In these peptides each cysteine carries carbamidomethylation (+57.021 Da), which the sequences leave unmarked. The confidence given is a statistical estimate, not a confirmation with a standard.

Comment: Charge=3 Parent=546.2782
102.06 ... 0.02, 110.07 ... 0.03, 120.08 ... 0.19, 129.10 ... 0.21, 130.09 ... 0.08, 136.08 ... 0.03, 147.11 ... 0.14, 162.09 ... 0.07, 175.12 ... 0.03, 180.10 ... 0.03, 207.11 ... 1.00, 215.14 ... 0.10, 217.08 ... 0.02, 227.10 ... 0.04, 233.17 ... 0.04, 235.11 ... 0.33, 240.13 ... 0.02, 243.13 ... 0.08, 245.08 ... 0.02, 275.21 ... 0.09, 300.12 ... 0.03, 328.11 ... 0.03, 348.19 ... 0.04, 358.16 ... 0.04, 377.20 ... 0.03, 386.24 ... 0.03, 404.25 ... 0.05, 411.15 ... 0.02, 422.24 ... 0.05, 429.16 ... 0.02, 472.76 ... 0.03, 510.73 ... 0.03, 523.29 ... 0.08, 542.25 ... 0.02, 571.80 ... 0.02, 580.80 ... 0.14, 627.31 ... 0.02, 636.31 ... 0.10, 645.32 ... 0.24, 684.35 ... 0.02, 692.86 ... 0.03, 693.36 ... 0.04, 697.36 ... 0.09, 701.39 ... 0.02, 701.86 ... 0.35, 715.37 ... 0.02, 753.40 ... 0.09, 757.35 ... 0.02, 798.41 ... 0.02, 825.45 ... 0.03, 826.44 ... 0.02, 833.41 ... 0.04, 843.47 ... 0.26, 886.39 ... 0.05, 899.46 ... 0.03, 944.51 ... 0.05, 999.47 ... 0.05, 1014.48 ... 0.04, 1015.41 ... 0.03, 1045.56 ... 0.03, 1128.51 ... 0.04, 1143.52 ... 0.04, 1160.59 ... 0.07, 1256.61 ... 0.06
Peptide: SFLEDTTPARDEKK
Estimated confidence: 99%
Share of listed intensity explained: 79%; Backbone bonds with an ion: 9 of 13; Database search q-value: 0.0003; From protein: Rab-like protein 6 (RABL6, Q3YEC7); Protein positions: 402-415; Taxon: Homo sapiens; Observed mass: 1635.813 Da; Stretches of unproven order: S1-F2, P8-D11
Assignments: 102.06: E immonium, 120.08: F immonium, 129.10: y1-H2O, 130.09: y1-NH3, 147.11: y1, 207.11: a2, 215.14: int LE-CO, 217.08: int DT, 235.11: b2, 243.13: int LE, 245.08: int ED, 275.21: y2, 348.19: b3, 358.16: int LED, 386.24: y3-H2O, 404.25: y3, 422.24: y7++, 472.76: y8++, 523.29: y9++, 571.80: y10-H2O++, 580.80: y10++, 636.31: y11-H2O++, 645.32: y11++, 692.86: y12-H2O++, 693.36: y12-H2O++ isotope, 697.36: int PARDEK, 701.86: y12++, 825.45: y7-H2O, 826.44: y7-NH3, 843.47: y7, 944.51: y8, 1045.56: y9, 1160.59: y10

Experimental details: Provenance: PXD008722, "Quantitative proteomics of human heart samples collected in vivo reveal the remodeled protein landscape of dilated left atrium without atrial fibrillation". The sample material stems from Homo sapiens. The sample: material: right atrium biopsy; clinical group: mitral valve regurgitation; fraction: 6. Proteins were subjected to digestion with trypsin. Which instrument and fragmentation? Q Exactive and HCD.